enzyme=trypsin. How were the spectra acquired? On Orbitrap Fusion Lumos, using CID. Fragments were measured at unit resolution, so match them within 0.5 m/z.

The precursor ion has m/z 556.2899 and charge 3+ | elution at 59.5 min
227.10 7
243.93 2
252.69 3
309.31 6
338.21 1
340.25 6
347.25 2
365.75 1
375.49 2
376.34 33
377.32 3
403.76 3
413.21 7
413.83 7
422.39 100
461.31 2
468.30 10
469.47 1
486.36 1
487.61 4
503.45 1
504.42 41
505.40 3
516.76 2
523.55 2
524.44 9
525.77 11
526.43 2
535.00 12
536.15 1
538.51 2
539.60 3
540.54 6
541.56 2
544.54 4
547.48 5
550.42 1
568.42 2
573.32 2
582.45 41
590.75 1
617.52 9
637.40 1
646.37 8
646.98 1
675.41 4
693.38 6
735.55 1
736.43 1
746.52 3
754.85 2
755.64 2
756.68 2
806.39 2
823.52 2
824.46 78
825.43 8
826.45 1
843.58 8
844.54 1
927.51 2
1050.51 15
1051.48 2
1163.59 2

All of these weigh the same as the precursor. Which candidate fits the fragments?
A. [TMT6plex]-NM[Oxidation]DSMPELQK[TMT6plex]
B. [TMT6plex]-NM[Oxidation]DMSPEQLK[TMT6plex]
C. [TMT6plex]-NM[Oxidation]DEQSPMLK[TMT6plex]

A.

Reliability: 95%
Ions assigned:
252.69	y2++
309.31	y3++
376.34	y1+
377.32	y1+ isotope
403.76	b5-H2O++
422.39	y5++
461.31	b6++
504.42	y2+
505.40	y2+ isotope
525.77	b7++
582.45	b8++
617.52	y3+
646.37	b9++
675.41	b4-H2O+
693.38	b4+
746.52	y4+
824.46	b5+
825.43	b5+ isotope
843.58	y5+
844.54	y5+ isotope
1050.51	b7+
1051.48	b7+ isotope
1163.59	b8+